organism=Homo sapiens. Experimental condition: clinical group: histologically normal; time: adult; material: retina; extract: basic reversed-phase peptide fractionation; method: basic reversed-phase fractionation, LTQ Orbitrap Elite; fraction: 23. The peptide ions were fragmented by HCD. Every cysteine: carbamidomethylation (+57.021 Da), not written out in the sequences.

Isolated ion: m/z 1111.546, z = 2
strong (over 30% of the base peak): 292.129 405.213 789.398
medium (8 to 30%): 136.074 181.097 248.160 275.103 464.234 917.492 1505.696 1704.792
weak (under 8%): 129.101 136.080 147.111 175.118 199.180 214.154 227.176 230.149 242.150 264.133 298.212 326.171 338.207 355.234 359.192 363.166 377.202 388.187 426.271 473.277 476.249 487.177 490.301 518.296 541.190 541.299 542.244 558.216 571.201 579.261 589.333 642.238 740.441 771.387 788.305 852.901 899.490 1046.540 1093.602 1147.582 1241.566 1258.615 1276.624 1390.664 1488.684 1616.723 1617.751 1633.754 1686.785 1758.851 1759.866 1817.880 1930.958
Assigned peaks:
147.111  y1 +K
248.160  y2 +T
377.202  y3 +E
464.234  y4 +S
579.261  y5 +D
789.398  y7 +PI
917.492  y8 +K
1046.540  y9 +E
1147.582  y10 +T
1276.624  y11 +E
1390.664  y12 +N
1505.696  y13 +D
1633.754  y14 +Q
1704.792  y15 +A
852.901  y15^2+
1817.880  y16 +I
1930.958  y17 +L
292.129  b2 +YQ
405.213  b3 +L
518.296  b4 +I
589.333  b5 +A
1758.851  b15
129.101  y1-H2O
230.149  y2-H2O
359.192  y3-H2O
771.387  y7-H2O
899.490  y8-H2O
1258.615  y11-H2O
1616.723  y14-NH3
1686.785  y15-H2O
275.103  b2-NH3
388.187  b3-NH3
264.133  a2
490.301  a4
199.180  int LI-CO
214.154  int QL-CO
227.176  int LI
242.150  int QL
298.212  int LIA
326.171  int PID
355.234  int QLI
426.271  int QLIA
487.177  int QDNE
542.244  int PIDSE
136.074  Y immonium
1759.866  b15 M+1
Match: YQLIAQDNETEKPIDSETK, probability 0.99
Bond coverage: 16 of 18
Order taken from the database: Y1-Q2, P13-I14